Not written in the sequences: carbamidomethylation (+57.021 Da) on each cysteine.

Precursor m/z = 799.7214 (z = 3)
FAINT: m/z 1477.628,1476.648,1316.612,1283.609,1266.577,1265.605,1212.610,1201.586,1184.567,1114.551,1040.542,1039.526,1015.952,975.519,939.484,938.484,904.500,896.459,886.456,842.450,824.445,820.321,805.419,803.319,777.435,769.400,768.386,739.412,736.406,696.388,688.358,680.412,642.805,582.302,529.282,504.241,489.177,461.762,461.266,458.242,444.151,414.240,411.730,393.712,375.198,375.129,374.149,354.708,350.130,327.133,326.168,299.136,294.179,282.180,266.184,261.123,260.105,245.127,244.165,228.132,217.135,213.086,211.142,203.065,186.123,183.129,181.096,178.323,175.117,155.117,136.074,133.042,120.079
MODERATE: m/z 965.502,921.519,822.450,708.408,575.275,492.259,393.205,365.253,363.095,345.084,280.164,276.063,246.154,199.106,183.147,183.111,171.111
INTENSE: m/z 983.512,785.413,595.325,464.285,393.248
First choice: (+26)-VGPLAMLNVCDSMPTPLAEEAR - high, 90%
Calculated monoisotopic mass: 2396.1538 Da | Share of listed intensity explained: 86% | Backbone bonds with an ion: 20 of 21 | Observed mass: 2396.142 Da | Order taken from the database: V1-G2
Labelled peaks:
immonium C(cam) 133.042
a2+ 155.117
int PT-CO 171.111
y1+ 175.117
int PT-H2O 181.096
b2+ 183.111
int PL-CO 183.147
int PT 199.106
int DS 203.065
int PL 211.142
int LN 228.132
y2+ 246.154
int VC 260.105
int CD 276.063
b3+ 280.164
int PLA 282.180
int CDS-H2O 345.084
int CDS 363.095
a4+ 365.253
int NVC 374.149
int VCD 375.129
y3+ 375.198
y7++ 393.205
b4+ 393.248
int MLNV 458.242
b5+ 464.285
int NVCD 489.177
y9++ 492.259
y4+ 504.241
y5+ 575.275
b6+ 595.325
a7+ 680.412
y6+ 688.358
b7+ 708.408
y7-NH3+ 768.386
y7+ 785.413
b8-NH3+ 805.419
b8+ 822.450
y8+ 886.456
b9-NH3+ 904.500
b9+ 921.519
y9-H2O+ 965.502
y9+ 983.512
y10+ 1114.551
y11-NH3+ 1184.567
y11+ 1201.586
b12-H2O+ 1265.605
b12-NH3+ 1266.577
b12+ 1283.609
y12+ 1316.612
y13+ 1476.648

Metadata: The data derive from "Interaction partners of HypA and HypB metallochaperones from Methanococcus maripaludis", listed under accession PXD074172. Sample source (organism): Methanococcus maripaludis. The study identifies proteins that interact with the nickel metallochaperones HypA and HypB in the methanogen Methanococcus maripaludis. Strep-tagged HypA or HypB was overexpressed in M. maripaludis and affinity purified, and co-purifying proteins were identified by LC-MS/MS. Strep-tagged bait proteins purified on Strep-Tactin resin; bait-containing fractions combined and processed (some as gel bands); LC-MS/MS on Orbitrap Fusion Lumos. Cleaved with trypsin. Spectrometer: Orbitrap Fusion Lumos.